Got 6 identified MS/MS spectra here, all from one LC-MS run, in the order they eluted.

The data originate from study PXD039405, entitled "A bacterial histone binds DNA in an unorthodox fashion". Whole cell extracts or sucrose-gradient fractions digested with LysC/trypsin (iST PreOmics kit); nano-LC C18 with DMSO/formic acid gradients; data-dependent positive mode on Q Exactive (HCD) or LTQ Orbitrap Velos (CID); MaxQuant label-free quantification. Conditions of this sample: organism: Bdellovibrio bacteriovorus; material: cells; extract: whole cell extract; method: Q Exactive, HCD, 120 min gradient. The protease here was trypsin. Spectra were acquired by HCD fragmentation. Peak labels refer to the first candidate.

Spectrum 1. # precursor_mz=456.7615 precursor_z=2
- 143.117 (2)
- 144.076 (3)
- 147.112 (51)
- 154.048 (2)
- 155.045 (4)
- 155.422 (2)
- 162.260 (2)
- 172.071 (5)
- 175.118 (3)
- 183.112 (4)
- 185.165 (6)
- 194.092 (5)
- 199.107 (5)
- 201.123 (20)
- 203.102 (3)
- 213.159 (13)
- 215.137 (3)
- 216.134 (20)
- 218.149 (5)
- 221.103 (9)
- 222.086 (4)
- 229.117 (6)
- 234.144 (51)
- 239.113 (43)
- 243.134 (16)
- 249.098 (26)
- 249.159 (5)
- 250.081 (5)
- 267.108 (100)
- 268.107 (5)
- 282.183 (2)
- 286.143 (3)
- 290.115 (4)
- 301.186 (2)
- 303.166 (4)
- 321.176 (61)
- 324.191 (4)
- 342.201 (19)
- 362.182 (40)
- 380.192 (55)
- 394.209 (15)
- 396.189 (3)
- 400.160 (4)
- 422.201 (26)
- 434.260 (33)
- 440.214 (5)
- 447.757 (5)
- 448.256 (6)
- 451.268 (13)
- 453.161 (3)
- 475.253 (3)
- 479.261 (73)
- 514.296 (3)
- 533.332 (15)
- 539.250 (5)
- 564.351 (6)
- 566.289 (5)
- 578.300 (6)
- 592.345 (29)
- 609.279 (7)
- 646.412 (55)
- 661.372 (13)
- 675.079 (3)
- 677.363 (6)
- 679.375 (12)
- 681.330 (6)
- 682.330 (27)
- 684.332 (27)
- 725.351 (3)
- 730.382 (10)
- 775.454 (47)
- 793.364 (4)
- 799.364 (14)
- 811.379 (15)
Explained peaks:
- y1, 147.112
- y2, 234.144
- y3, 321.176
- y4, 434.260
- y5, 533.332
- y6, 646.412
- y7, 775.454
- b2, 267.108
- b3, 380.192
- b4, 479.261
- b5, 592.345
- b6, 679.375
- y2-H2O, 216.134
- y3-H2O, 303.166
- b2-H2O, 249.098
- b3-H2O, 362.182
- a2, 239.113
- a4, 451.268
- a5, 564.351
- precursor-H2O++, 447.757
- internal IS-H2O, 183.112
- internal LV-CO, 185.165
- internal IS, 201.123
- internal LV, 213.159
- internal EL-CO, 215.137
- internal EL, 243.134
- internal ELV-H2O, 324.191
- internal ELV, 342.201
Likeliest peptide: HELVISSK [almost certain, 99%]

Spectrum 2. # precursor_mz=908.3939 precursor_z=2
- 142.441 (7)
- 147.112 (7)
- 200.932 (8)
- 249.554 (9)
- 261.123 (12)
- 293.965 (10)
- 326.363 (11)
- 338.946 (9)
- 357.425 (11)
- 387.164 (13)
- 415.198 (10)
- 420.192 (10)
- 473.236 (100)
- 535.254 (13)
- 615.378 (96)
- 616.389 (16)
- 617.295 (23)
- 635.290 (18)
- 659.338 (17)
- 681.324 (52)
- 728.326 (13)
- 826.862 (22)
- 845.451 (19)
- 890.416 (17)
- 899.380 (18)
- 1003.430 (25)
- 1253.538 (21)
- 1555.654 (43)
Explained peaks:
- y1, 147.112
- y4, 473.236
- y6, 617.295
- y10, 1003.430
- y12, 1253.538
- y16, 1555.654
- y17++, 826.862
- b2, 261.123
- y7-NH3, 728.326
- b4-H2O, 387.164
- precursor-H2O++, 899.380
Likeliest peptide: YPSGSASYNGSQGSPNDK [highly likely, 90%]

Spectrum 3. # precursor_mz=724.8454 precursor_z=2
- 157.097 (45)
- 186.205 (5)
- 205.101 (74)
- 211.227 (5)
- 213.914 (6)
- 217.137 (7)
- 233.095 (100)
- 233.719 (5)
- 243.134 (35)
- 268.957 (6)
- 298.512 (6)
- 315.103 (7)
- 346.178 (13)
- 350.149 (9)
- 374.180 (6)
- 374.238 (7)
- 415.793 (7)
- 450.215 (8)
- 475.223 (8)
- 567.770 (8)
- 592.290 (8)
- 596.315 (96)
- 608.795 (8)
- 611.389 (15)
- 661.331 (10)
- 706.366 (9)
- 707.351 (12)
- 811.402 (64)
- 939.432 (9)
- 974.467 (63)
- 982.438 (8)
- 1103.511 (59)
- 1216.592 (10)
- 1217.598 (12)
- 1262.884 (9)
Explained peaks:
- y5, 596.315
- y7, 811.402
- y8, 974.467
- y9, 1103.511
- y10, 1216.592
- y10++, 608.795
- b2, 233.095
- b3, 346.178
- b4, 475.223
- y6-H2O, 706.366
- y6-NH3, 707.351
- a2, 205.101
- internal IE, 243.134
- y10 iso1, 1217.598
Likeliest peptide: TMIEYSQPNTHK [highly likely, 90%]

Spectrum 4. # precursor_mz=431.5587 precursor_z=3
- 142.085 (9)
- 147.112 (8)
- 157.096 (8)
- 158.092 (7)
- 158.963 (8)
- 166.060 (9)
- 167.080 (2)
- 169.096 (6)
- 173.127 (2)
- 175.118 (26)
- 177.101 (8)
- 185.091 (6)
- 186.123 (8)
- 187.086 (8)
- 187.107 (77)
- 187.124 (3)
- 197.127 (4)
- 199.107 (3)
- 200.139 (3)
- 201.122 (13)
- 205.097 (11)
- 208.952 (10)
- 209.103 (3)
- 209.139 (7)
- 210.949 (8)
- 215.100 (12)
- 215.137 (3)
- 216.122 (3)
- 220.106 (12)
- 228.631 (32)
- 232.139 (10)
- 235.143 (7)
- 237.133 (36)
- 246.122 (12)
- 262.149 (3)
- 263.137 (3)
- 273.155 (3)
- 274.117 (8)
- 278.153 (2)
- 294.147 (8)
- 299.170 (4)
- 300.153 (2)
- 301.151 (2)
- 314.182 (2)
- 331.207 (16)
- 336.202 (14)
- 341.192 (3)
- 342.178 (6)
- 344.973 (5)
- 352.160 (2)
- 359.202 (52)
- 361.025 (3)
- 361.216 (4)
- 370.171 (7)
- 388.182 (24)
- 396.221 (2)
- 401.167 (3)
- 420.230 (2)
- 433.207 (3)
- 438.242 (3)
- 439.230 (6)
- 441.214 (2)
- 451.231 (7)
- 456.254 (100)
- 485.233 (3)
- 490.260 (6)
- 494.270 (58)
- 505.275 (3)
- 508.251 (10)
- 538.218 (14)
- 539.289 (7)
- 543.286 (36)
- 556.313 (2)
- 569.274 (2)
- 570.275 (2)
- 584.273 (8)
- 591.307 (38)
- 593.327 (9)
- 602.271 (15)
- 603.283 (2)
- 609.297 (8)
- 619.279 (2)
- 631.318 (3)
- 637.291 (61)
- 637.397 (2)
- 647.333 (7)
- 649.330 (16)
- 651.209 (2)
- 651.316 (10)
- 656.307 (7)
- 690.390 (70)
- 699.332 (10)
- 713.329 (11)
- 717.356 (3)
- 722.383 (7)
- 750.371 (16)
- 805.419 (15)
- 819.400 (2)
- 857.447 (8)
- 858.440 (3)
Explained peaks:
- y1, 175.118
- y2, 262.149
- y3, 359.202
- y4, 456.254
- y4++, 228.631
- y5, 543.286
- b2, 237.133
- b3, 336.202
- b4, 451.231
- b5, 508.251
- b6, 637.291
- b7, 750.371
- y1-NH3, 158.092
- y3-H2O, 341.192
- y3-NH3, 342.178
- y4-H2O, 438.242
- y4-NH3, 439.230
- b6-H2O, 619.279
- b8-H2O, 819.400
- a2, 209.139
- a6, 609.297
- a7, 722.383
- internal GEL, 300.153
- internal HVD, 352.160
- internal VDGE, 401.167
Likeliest peptide: VHVDGELSPPSR [almost certain, 99%]

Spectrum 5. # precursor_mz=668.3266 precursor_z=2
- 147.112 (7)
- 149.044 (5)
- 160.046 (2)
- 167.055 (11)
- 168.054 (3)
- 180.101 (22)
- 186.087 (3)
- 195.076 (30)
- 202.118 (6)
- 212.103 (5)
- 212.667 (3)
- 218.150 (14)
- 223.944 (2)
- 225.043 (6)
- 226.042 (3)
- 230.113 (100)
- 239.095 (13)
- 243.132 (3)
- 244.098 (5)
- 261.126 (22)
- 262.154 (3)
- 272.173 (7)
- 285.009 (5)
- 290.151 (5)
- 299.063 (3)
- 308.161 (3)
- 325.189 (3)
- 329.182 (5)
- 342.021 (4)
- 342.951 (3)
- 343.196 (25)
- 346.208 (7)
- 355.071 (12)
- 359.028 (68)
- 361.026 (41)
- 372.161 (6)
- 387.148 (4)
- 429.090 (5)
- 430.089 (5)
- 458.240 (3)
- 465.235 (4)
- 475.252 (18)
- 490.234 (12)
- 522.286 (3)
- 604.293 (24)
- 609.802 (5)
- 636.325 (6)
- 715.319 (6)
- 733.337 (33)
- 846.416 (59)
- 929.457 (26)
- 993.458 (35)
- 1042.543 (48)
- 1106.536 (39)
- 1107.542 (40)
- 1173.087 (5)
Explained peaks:
- y1, 147.112
- y2, 218.150
- y3, 346.208
- y4, 475.252
- y5, 604.293
- y6, 733.337
- y7, 846.416
- y8, 993.458
- y9, 1106.536
- b2, 230.113
- b3, 343.196
- b4, 490.234
- y3-NH3, 329.182
- y8-CH4SO, 929.457
- y9-CH4SO, 1042.543
- b2-H2O, 212.103
- b3-H2O, 325.189
- a2, 202.118
- precursor-CH4SO++, 636.325
- internal LE, 243.132
- internal LM(ox), 261.126
- internal EEQ, 387.148
- y9 iso1, 1107.542
Likeliest peptide: TQLM(ox)LEEEQAK [almost certain, 99%]

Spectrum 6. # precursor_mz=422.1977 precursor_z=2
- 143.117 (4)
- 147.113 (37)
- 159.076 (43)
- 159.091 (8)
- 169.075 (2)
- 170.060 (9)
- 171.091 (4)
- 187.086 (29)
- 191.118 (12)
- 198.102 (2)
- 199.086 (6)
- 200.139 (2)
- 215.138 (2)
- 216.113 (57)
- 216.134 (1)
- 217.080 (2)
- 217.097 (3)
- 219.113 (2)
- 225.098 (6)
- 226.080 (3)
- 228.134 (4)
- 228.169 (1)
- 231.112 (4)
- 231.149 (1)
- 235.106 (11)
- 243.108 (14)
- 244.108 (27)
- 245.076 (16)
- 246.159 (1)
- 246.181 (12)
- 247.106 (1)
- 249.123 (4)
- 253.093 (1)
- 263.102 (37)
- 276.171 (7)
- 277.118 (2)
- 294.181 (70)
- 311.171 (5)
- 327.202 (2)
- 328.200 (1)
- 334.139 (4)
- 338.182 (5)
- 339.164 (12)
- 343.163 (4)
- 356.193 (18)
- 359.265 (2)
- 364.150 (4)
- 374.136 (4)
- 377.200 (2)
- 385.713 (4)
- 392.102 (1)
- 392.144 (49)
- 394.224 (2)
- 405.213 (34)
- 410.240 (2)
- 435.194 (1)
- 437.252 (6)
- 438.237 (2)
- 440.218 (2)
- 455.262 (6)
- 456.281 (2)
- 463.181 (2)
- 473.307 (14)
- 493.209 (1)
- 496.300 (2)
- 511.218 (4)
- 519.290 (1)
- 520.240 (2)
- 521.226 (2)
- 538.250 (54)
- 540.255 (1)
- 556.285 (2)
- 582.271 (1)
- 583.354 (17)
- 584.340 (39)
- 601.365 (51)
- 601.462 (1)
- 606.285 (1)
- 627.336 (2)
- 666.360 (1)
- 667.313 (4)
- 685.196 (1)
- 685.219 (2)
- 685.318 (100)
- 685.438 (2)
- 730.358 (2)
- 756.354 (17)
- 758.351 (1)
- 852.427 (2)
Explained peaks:
- y1, 147.113
- y2, 294.181
- y4, 538.250
- y5, 685.318
- y5++, 343.163
- y6, 756.354
- b2, 159.076
- y2-H2O, 276.171
- y3-H2O, 405.213
- y4-H2O, 520.240
- y4-NH3, 521.226
- y5-H2O, 667.313
- internal AFD, 334.139
- internal FDE-H2O, 374.136
- internal FDE, 392.144
- internal AFDE, 463.181
Likeliest peptide: SAFDEFK [almost certain, 98%]